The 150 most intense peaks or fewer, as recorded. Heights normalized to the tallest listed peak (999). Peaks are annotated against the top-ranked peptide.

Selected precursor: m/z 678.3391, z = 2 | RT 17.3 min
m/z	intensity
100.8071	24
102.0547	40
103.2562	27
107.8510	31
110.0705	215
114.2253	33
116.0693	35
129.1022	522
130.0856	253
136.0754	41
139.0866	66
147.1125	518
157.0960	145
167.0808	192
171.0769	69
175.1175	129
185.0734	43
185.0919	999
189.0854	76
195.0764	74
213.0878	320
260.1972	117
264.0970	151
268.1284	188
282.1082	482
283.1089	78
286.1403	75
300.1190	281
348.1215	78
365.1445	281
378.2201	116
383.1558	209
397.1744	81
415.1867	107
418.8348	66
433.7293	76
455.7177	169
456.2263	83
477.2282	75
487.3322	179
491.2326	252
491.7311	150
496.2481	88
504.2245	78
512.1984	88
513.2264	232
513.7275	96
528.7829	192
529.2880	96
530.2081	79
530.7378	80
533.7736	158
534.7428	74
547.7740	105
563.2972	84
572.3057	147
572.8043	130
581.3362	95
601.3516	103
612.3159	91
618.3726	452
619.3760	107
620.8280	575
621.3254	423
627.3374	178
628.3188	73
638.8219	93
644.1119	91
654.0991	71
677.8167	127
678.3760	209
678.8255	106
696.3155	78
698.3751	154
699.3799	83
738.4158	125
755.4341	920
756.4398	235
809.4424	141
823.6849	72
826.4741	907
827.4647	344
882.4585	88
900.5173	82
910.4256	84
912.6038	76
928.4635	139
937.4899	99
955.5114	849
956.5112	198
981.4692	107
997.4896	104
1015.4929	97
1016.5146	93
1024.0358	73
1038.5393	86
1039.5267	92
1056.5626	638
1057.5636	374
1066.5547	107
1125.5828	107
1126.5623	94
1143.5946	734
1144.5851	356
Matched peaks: 185.0919: a(2); 755.4341: y(6); 826.4741: y(7); 955.5114: y(8); 1143.5946: y(10); 1056.5626: y(9); 620.8280: y(11)++; 129.1022: y(1)-H2O; 147.1125: y(1); 282.1082: b(3)-H2O; 618.3726: y(5); 621.3254: y(11)++ isotope; 1057.5636: y(9) isotope; 213.0878: b(2); 300.1190: b(3); 130.0856: y(1)-NH3; 756.4398: y(6) isotope; 513.2264: b(9)++; 110.0705: imm H; 383.1558: b(4)-H2O; 956.5112: y(8) isotope; 528.7829: y(9)++; 268.1284: internal PST-H2O; 487.3322: y(4); 572.3057: y(10)++; 809.4424: y(7)-NH3; 572.8043: y(10)++ isotope; 738.4158: y(6)-NH3; 260.1972: y(2); 378.2201: y(6)++; 619.3760: y(5) isotope; 1125.5828: y(10)-H2O; 601.3516: y(5)-NH3; 513.7275: b(9)++ isotope; 529.2880: y(9)++ isotope; 1126.5623: y(10)-NH3; 1039.5267: y(9)-NH3; 612.3159: y(11)-NH3++; 496.2481: internal AHMR; 512.1984: b(5)-H2O; 1038.5393: y(9)-H2O; 563.2972: y(10)-H2O++; 530.2081: b(5); 283.1089: b(3)-H2O isotope; 504.2245: b(9)-H2O++; 189.0854: internal ST; 286.1403: internal PST; 195.0764: b(2)-H2O; 171.0769: internal ST-H2O; 102.0547: imm E
Shortlist: {"DPSTEAHMRAIK": "firm"}
Mods: none; Precursor mass error: -2.0 ppm; Explained intensity: 69%; Backbone bonds with an ion: 11 of 11; Neutral mass: 1354.664 Da; Stretches of unproven order: none

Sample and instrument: Conditions of this sample: run type: standard. Fragmented using HCD. These are synthetic peptides, not a digest.